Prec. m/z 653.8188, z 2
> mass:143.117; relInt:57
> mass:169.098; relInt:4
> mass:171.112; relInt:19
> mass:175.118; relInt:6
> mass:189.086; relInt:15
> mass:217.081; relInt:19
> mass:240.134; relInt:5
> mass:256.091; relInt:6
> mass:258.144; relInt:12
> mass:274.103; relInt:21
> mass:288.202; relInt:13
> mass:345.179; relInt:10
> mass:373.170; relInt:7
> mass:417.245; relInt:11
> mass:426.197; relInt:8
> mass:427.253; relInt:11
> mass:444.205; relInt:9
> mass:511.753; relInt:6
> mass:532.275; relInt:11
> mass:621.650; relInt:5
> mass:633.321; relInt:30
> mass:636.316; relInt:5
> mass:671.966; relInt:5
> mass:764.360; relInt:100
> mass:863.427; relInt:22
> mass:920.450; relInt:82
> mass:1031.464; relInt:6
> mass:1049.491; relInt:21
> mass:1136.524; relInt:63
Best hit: AVSEGVMTDELR
ID confidence: near certain
Elemental formula: C53H91N15O21S; Error: -0.3 ppm; Matched intensity: 91%; Bonds covered: 10 of 11; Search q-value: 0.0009; Specificity: one end was not made by the enzyme; Order taken from the database: A1-V2
Peak labels:
> mass:143.117; relInt:57; annotation:a2
> mass:169.098; relInt:4; annotation:?
> mass:171.112; relInt:19; annotation:b2
> mass:175.118; relInt:6; annotation:y1
> mass:189.086; relInt:15; annotation:internal SE-CO
> mass:217.081; relInt:19; annotation:internal SE
> mass:240.134; relInt:5; annotation:b3-H2O
> mass:256.091; relInt:6; annotation:internal SEG-H2O
> mass:258.144; relInt:12; annotation:b3
> mass:274.103; relInt:21; annotation:internal SEG
> mass:288.202; relInt:13; annotation:y2
> mass:345.179; relInt:10; annotation:?
> mass:373.170; relInt:7; annotation:internal VSEG
> mass:417.245; relInt:11; annotation:y3
> mass:426.197; relInt:8; annotation:b5-H2O
> mass:427.253; relInt:11; annotation:?
> mass:444.205; relInt:9; annotation:b5
> mass:511.753; relInt:6; annotation:?
> mass:532.275; relInt:11; annotation:y4
> mass:621.650; relInt:5; annotation:?
> mass:633.321; relInt:30; annotation:y5
> mass:636.316; relInt:5; annotation:?
> mass:671.966; relInt:5; annotation:?
> mass:764.360; relInt:100; annotation:y6
> mass:863.427; relInt:22; annotation:y7
> mass:920.450; relInt:82; annotation:y8
> mass:1031.464; relInt:6; annotation:?
> mass:1049.491; relInt:21; annotation:y9
> mass:1136.524; relInt:63; annotation:y10

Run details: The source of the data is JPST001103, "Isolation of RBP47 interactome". The sample comes from Arabidopsis thaliana. Experimental condition: material: leaf; extract: anti-GFP immunoprecipitate, on-bead tryptic digest. The digestion used trypsin. Acquired on LTQ Orbitrap.